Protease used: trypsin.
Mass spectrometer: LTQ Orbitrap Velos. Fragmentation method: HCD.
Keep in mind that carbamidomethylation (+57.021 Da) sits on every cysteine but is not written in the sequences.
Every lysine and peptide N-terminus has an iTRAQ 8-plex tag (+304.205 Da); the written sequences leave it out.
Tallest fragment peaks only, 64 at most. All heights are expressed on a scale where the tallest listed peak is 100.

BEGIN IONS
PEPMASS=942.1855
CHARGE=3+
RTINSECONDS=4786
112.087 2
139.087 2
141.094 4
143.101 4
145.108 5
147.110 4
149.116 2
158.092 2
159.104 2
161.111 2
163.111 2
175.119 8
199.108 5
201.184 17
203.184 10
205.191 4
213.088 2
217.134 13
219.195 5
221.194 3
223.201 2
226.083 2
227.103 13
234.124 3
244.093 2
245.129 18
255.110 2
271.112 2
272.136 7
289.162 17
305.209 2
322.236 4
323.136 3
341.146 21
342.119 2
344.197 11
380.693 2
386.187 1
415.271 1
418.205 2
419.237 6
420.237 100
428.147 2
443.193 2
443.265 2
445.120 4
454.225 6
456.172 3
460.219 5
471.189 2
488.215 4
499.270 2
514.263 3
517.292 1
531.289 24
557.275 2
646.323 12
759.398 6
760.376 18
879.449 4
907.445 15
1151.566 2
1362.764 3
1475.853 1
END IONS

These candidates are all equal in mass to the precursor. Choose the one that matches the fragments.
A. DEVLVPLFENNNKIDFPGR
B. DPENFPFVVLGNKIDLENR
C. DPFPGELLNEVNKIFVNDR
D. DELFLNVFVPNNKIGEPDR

Option: B; peptide: DPENFPFVVLGNKIDLENR. Matching b and y ions: 2 for A, 12 for B, 3 for C and 2 for D.

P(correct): 99%
Peaks accounted for: y1+ 175.119, y2+ 289.162, y3+ 418.205, y4+ 531.289, y6+ 759.398, y9+ 1362.764, y10+ 1475.853, b1+ 420.237, b2+ 517.292, b4+ 760.376, b5+ 907.445, b7+ 1151.566, y1-NH3+ 158.092, y2-NH3+ 272.136, y4-NH3+ 514.263, a5+ 879.449, internal PE-CO 199.108, internal FP-CO 217.134, internal EN-H2O 226.083, internal PE 227.103, internal EN 244.093, internal FP 245.129, internal PEN-H2O 323.136, internal PEN 341.146, internal PFV 344.197, internal PFVV 443.265, internal PENF 488.215, imm R-NH3 112.087, whole tag 305.209